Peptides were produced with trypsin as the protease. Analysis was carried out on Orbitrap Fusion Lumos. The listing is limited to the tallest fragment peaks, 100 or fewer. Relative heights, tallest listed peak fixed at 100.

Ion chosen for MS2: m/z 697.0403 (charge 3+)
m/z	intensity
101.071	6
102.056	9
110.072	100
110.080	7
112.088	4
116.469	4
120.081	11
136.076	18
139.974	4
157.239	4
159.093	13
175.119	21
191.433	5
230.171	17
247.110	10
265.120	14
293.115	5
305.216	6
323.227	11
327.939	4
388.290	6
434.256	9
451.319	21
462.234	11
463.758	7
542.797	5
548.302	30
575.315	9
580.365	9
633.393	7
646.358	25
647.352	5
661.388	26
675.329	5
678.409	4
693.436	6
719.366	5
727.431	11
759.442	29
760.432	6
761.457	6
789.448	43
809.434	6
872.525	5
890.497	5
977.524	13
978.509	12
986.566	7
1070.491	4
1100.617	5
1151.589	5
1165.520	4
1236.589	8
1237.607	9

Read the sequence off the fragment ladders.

Charge 3+ and m/z 697.0403 put the neutral mass of the precursor at 2088.099 Da.

y series | from C-terminus | start H2O + H+ (19.018):
y1 451.319: +432.301 = K(+304.21)
y2 580.365: +129.046 = E
y3 727.431: +147.066 = F
y4 890.497: +163.066 = Y
y5 977.524: +87.027 = S
Final y -> MH+: 1111.58 = an unresolved gap

b series, read from the N-terminus, beginning at a proton (1.007):
b1 434.256: +433.249 = E with the terminal +304.21
b2 548.302: +114.046 = N
b3 661.388: +113.086 = L/I
b4 789.448: +128.060 = Q

Between the cleavages of b 789.448 and y 977.524, by the precursor mass: 323.14 = tentatively H + W, order unknown

Sequence with mass gaps: [+304.2071]-ENLQ<gap 323.14>SYFEK[+304.2071]. L is written for L/I.

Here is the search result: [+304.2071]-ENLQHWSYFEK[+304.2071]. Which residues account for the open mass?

323.14 Da is HW, whose residues add up to 323.138.
Total: 2088.093 Da calculated, 2088.099 Da from the precursor.

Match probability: 0.99
Peak identities:
451.319: y(1)+ +K[+304.2071]
580.365: y(2)+ +E
727.431: y(3)+ +F
890.497: y(4)+ +Y
977.524: y(5)+ +S
434.256: b(1)+ +[+304.2071]-E
548.302: b(2)+ +N
661.388: b(3)+ +L
789.448: b(4)+ +Q
463.758: b(5)++ +H
633.393: a(3)+
101.071: Imm-Q
102.056: Imm-E
110.072: Imm-H
120.081: Imm-F
136.076: Imm-Y
159.093: Imm-W
305.216: whole tag